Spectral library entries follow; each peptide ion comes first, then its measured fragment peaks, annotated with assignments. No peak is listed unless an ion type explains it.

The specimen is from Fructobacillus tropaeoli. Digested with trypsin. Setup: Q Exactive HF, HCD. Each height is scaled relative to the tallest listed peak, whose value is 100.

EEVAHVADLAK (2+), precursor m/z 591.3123
72.081 100 imm V
84.045 29 imm E-18
84.081 69 imm K-17
86.097 79 imm L/I
88.039 33 imm D
102.055 13 a1
110.072 59 imm H
129.102 51 y1-18
130.086 41 y1-17
143.117 10 int. VA-28
147.112 73 y1
171.113 10 int. VA
201.123 10 y2-17
209.103 9 int. AH
218.149 34 y2
231.097 28 a2
259.092 48 b2
308.171 16 int. VAH
331.235 16 y3
340.150 17 b3-18
446.262 14 y4
517.299 18 y5
616.365 10 y6
Estimated probability: 0.99